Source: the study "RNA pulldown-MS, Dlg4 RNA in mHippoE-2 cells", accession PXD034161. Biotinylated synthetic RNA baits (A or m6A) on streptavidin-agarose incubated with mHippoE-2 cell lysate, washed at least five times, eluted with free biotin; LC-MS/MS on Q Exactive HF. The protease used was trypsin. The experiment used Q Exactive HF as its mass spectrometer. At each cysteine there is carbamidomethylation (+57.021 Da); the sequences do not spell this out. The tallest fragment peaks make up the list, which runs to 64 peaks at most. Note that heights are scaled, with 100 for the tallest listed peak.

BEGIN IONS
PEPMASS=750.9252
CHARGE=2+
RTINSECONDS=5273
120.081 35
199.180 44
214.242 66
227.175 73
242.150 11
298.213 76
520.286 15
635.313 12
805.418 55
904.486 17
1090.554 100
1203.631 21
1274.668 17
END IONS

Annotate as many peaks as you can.
120.081 [immonium F]; 199.180 [a2]; 227.175 [b2]; 242.150 [int(AIG)]; 298.213 [b3]; 520.286 [y4]; 635.313 [y5]; 805.418 [y7]; 904.486 [y8]; 1090.554 [y10]; 1203.631 [y11]; 1274.668 [y12]

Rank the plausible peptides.
LLAIGEVGLDFTPR - very high

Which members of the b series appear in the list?
b2 and b3.